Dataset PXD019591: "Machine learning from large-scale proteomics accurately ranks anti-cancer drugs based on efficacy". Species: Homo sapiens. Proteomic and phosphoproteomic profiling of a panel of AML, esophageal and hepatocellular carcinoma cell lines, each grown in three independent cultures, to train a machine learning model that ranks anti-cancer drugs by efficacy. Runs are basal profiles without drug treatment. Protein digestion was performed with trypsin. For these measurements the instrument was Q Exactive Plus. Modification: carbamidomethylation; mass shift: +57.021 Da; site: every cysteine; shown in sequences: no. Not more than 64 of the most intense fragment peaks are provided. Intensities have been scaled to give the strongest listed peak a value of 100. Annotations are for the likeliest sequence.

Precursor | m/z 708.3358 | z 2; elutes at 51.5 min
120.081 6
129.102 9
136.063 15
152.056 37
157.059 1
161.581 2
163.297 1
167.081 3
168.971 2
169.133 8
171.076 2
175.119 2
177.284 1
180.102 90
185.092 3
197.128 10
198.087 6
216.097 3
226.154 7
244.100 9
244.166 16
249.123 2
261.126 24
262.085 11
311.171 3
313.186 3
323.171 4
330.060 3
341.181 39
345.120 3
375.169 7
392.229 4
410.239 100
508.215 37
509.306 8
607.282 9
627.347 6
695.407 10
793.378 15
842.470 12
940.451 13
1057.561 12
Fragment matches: 244.166: y2 +PK | 508.215: y4 +PS[Phospho] | 607.282: y5 +V | 793.378: y7 +SV | 940.451: y8 +F | 261.126: b2 +IM[Oxidation] | 375.169: b3 +N | 129.102: y1-H2O | 226.154: y2-H2O | 313.186: y3-H3PO4 | 410.239: y4-H3PO4 | 509.306: y5-H3PO4 | 695.407: y7-H3PO4 | 842.470: y8-H3PO4 | 1057.561: y10-H3PO4 | 197.128: b2-CH4SO | 311.171: b3-CH4SO | 198.087: int. NT-H2O | 216.097: int. NT | 249.123: int. TF | 262.085: int. M[Oxidation]N | 120.081: imm. F
Ranking: {"IM[Oxidation]NTFSVVPS[Phospho]PK": "99%"}
Modifications: oxidation on M2 and phosphorylation on S10; Calculated mass: 1414.6568 Da; Error: +0.2 ppm; Precursor neutral mass: 1414.657 Da; Order taken from the database: I1-M2, S6-V7, P9-S10, P11-K12